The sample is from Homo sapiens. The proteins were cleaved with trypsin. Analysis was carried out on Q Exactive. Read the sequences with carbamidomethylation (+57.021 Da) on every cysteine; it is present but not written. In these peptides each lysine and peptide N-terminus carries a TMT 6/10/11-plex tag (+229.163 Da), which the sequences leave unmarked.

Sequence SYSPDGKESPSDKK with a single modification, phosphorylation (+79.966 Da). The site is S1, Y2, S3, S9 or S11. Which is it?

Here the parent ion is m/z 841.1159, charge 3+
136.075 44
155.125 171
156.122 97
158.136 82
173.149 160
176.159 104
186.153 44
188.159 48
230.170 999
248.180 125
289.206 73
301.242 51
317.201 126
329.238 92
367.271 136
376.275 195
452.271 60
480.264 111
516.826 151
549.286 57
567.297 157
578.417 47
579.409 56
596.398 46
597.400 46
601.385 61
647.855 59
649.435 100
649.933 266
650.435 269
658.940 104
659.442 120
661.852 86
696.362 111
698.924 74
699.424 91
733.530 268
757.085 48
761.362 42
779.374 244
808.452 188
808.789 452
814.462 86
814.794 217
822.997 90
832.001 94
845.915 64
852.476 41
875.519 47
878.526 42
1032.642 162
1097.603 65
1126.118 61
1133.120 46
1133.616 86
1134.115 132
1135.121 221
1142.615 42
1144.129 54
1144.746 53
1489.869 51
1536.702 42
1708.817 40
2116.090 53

The observation of y5(2+) at 516.826 and y5 at 1032.642 is consistent with S9 and inconsistent with S11. Looking at b3 at 567.297, b8(2+) at 661.852 and b5 at 779.374, the match is with S9, not with S3. Ion(s) b2 at 480.264, b3 at 567.297 and b5 at 779.374: match for S9, no match for Y2. S9 is the site: SYSPDGKES(+79.97)PSDKK.

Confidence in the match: 0.99
Peak identities: 136.08 Y immonium, 230.17 cleaved tag, 289.21 a1, 317.20 b1, 367.27 y2(2+), 376.28 y1, 452.27 a2, 480.26 b2, 516.83 y5(2+), 549.29 b3-H2O, 567.30 b3, 661.85 b8(2+), 696.36 b9-H3PO4(2+), 733.53 y2, 761.36 b5-H2O, 779.37 b5, 808.45 precursor-H3PO4(3+), 808.79 precursor-H3PO4(3+) 13C, 823.00 y9-H3PO4(2+), 845.92 b12-H3PO4(2+), 1032.64 y5